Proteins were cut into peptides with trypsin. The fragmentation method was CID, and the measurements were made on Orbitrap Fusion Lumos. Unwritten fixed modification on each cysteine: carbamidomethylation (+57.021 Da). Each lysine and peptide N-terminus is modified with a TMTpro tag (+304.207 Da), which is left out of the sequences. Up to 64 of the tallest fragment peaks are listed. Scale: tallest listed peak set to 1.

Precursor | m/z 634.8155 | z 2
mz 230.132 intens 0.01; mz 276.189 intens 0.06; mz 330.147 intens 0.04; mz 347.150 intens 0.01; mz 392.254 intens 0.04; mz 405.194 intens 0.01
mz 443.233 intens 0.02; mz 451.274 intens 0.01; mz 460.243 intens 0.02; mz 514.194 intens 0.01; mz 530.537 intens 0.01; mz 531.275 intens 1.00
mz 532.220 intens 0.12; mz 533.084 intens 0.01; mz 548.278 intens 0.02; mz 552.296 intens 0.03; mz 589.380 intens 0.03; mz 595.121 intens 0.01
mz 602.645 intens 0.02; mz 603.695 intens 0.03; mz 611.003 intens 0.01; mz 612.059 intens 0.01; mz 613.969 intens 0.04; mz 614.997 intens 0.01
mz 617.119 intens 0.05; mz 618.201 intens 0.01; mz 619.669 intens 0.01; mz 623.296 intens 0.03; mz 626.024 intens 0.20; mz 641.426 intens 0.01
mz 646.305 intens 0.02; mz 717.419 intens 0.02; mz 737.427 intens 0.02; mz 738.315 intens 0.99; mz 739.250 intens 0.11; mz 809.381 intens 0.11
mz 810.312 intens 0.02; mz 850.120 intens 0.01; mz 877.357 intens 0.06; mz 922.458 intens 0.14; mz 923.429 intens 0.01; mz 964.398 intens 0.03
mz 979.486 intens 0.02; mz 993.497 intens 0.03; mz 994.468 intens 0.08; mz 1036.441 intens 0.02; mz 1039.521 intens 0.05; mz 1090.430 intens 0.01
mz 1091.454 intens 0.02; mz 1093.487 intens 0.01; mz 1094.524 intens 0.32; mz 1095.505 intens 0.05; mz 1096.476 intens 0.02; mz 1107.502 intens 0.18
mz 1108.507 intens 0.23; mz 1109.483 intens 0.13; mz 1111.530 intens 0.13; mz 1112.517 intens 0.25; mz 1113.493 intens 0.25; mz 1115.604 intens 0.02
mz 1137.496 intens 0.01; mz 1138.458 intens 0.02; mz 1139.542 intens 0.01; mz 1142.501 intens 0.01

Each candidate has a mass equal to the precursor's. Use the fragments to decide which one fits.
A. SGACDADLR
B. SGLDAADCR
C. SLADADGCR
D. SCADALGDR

Option D. Counting the matched b and y ions gives 3 for A, 3 for B, 3 for C and 12 for D.

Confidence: near certain
Peak assignments: 330.147 y_3-NH3+, 347.150 y_3+, 392.254 b_1+, 443.233 y_4-NH3+, 460.243 y_4+, 531.275 y_5+, 552.296 b_2+, 623.296 b_3+, 646.305 y_6+, 738.315 b_4+, 809.381 b_5+, 877.357 y_8+, 922.458 b_6+, 979.486 b_7+, 1094.524 b_8+